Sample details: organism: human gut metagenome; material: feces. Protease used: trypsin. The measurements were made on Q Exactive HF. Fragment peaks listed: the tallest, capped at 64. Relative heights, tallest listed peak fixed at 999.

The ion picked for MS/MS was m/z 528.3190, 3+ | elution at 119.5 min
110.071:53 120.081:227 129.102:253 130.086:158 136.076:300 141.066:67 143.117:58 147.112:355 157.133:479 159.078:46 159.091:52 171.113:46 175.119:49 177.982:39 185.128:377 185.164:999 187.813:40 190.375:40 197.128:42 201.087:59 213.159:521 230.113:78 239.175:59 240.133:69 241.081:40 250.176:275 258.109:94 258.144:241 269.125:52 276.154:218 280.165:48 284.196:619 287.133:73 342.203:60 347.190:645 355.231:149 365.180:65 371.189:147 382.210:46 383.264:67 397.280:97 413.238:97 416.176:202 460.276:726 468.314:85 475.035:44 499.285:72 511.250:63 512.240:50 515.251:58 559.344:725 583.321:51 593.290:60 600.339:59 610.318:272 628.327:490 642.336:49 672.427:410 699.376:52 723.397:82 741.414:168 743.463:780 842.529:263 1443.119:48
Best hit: VIGTQELVAIVLAEK, probability 99%
Molecular formula: C72H127N17O22
Theoretical neutral mass: 1581.9342 Da
Mass error: +0.6 ppm
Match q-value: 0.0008
Peak labels: 147.112 y1 +K, 276.154 y2 +E, 347.190 y3 +A, 460.276 y4 +L, 559.344 y5 +V, 672.427 y6 +I, 743.463 y7 +A, 842.529 y8 +V, 213.159 b2 +VI, 499.285 b5 +GTQ, 628.327 b6 +E, 741.414 b7 +L, 129.102 y1-H2O, 130.086 y1-NH3, 258.144 y2-H2O, 610.318 b6-H2O, 723.397 b7-H2O, 185.164 a2, 141.066 GT-H2O internal, 143.117 IG-CO internal, 157.133 AI-CO internal, 159.078 GT internal, 171.113 IG internal, 185.128 AI internal, 201.087 AE internal, 230.113 TQ internal, 258.109 QE internal, 269.125 GTQ-H2O internal, 284.196 LVA internal, 287.133 GTQ internal, 342.203 ELV internal, 371.189 QEL internal, 383.264 VAIV internal, 397.280 LVAI internal, 413.238 ELVA internal, 416.176 GTQE internal